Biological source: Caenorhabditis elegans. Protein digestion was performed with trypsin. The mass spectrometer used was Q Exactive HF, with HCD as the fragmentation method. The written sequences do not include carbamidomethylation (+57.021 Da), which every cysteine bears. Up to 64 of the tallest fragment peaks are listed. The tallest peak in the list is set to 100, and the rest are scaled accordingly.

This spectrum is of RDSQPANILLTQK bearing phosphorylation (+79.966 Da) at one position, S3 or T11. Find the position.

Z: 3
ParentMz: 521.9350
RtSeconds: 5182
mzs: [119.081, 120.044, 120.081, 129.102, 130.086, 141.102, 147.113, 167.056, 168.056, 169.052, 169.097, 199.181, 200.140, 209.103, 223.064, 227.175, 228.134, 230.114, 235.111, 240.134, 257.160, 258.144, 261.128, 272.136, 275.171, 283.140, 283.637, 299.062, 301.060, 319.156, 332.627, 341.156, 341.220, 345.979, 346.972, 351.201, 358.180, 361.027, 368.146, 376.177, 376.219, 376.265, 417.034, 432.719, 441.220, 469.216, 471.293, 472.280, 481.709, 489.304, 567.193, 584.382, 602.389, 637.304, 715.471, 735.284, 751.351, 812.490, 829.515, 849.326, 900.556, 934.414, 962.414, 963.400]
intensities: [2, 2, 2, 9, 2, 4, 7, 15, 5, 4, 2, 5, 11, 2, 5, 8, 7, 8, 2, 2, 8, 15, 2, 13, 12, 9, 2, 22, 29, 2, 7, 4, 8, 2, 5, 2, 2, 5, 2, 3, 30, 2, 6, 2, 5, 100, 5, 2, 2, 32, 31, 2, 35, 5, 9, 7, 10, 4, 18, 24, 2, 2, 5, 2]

The modification is on S3: RDS[Phospho]QPANILLTQK. With the modification on S3 there is a fit to y(4) at 489.304, b(4) at 567.193 and y(5) at 602.389; with it on T11 there is not.

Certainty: 99%
Marked peaks:
147.113,y(1) +K
275.171,y(2) +Q
376.219,y(3) +T
489.304,y(4) +L
602.389,y(5) +L
715.471,y(6) +I
829.515,y(7) +N
900.556,y(8) +A
272.136,b(2) +RD
567.193,b(4) +S[Phospho]Q
332.627,b(5)^2 +P
735.284,b(6) +A
368.146,b(6)^2
849.326,b(7) +N
962.414,b(8) +I
481.709,b(8)^2
129.102,y(1)-18
130.086,y(1)-17
257.160,y(2)-18
258.144,y(2)-17
471.293,y(4)-18
472.280,y(4)-17
584.382,y(5)-18
812.490,y(7)-17
341.156,b(3)-98
469.216,b(4)-98
235.111,b(4)-98^2
283.637,b(5)-98^2
637.304,b(6)-98
319.156,b(6)-98^2
751.351,b(7)-98
376.177,b(7)-98^2
432.719,b(8)-98^2
934.414,a(8)
141.102,int PA-28
169.097,int PA
199.181,int IL-28
200.140,int NI-28
227.175,int IL
228.134,int NI
230.114,int TQ
283.140,int PAN
341.220,int NIL